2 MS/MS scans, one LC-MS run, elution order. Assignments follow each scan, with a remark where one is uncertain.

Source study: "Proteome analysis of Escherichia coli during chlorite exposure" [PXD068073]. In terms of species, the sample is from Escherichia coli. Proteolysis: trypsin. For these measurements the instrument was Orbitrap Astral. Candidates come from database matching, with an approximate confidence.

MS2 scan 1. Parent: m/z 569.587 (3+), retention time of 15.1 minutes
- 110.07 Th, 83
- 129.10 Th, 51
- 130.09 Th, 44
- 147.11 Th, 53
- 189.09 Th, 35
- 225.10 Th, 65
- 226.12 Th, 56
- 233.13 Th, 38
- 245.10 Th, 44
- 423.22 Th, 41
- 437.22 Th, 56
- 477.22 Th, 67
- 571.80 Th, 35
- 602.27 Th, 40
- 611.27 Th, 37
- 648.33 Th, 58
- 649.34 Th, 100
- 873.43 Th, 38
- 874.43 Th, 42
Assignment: no confident match
Precursor neutral mass: 1705.739 Da

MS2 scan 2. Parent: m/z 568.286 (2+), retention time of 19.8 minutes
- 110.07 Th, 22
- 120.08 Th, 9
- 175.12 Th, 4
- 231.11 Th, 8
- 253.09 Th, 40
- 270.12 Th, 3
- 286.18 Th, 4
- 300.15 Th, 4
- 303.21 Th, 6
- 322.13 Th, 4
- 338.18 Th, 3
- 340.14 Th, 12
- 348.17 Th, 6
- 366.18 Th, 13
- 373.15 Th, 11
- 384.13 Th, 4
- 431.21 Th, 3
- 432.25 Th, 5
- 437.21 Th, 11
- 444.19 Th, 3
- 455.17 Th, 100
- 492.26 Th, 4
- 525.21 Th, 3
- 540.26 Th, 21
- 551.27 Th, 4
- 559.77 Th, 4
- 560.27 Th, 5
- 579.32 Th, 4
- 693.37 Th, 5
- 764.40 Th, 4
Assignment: unidentified
Precursor neutral mass: 1134.557 Da